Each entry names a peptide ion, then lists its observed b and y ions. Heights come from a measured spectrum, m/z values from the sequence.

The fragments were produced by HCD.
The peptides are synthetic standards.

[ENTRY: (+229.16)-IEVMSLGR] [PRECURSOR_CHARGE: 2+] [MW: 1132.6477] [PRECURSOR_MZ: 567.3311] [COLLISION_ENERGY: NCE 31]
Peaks
175.119; 71 = y1
232.140; 10 = y2
343.254; 51 = b1
345.224; 9 = y3
432.257; 11 = y4
472.297; 62 = b2
563.297; 26 = y5
571.365; 49 = b3
662.365; 57 = y6
702.406; 55 = b4
789.438; 96 = b5
791.408; 100 = y7
902.522; 36 = b6
959.543; 51 = b7
END

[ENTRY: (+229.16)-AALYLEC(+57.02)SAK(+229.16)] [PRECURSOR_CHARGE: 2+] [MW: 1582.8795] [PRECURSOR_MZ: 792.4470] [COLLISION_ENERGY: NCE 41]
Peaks
301.207; 66 = b1
372.244; 100 = b2
376.276; 53 = y1
447.313; 16 = y2
485.328; 78 = b3
534.345; 12 = y3
648.392; 43 = b4
694.376; 22 = y4
761.476; 14 = b5
823.418; 10 = y5
890.518; 8 = b6
936.502; 13 = y6
1099.566; 7 = y7
END

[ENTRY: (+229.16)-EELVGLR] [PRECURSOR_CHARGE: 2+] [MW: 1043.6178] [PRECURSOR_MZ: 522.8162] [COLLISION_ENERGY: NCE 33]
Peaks
175.119; 100 = y1
288.203; 4 = y2
345.224; 6 = y3
359.213; 17 = b1
444.293; 7 = y4
488.255; 29 = b2
557.377; 21 = y5
601.339; 40 = b3
686.420; 18 = y6
700.408; 32 = b4
757.429; 64 = b5
870.513; 29 = b6
END

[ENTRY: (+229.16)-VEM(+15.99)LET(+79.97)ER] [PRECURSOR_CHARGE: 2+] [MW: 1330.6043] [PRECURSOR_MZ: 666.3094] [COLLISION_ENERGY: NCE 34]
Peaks
175.119; 97 = y1
304.162; 100 = y2
329.239; 37 = b1
458.281; 38 = b2
605.317; 17 = b3
718.401; 13 = b4
847.443; 22 = b5
END

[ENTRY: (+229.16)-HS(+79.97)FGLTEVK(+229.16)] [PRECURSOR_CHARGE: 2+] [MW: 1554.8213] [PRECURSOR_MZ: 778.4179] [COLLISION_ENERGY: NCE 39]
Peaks
367.229; 54 = b1
376.276; 100 = y1
475.344; 45 = y2
604.387; 23 = y3
705.434; 30 = y4
818.518; 4 = y5
875.540; 26 = y6
1022.608; 18 = y7
END